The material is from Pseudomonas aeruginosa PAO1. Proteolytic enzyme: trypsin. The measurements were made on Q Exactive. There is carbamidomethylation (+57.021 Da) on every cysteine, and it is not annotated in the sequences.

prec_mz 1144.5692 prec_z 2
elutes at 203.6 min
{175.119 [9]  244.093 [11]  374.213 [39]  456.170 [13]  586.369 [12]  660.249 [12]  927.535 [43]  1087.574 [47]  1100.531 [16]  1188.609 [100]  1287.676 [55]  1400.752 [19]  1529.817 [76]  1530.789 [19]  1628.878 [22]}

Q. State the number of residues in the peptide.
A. 21 amino acid residues.

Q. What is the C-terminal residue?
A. Residue: arginine (R).

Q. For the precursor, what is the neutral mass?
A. That works out to 2287.124 Da: (m/z − 1.00728) × 2.

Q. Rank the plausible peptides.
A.
1. DQTEWVELVTCGANVLVGAAR (confident)

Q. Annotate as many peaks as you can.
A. {"175.12": "y1", "244.09": "b2", "374.21": "y4", "456.17": "b4-H2O", "586.37": "y6", "927.54": "y10", "1087.57": "y11", "1100.53": "b9", "1188.61": "y12", "1287.68": "y13", "1400.75": "y14", "1529.82": "y15", "1628.88": "y16"}

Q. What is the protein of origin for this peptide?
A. UDP-2,3-diacetamido-2,3-dideoxy-D-glucuronate 2-epimerase (wbpI, G3XD61), residues 296 to 316.

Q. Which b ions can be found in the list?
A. b2 and b9.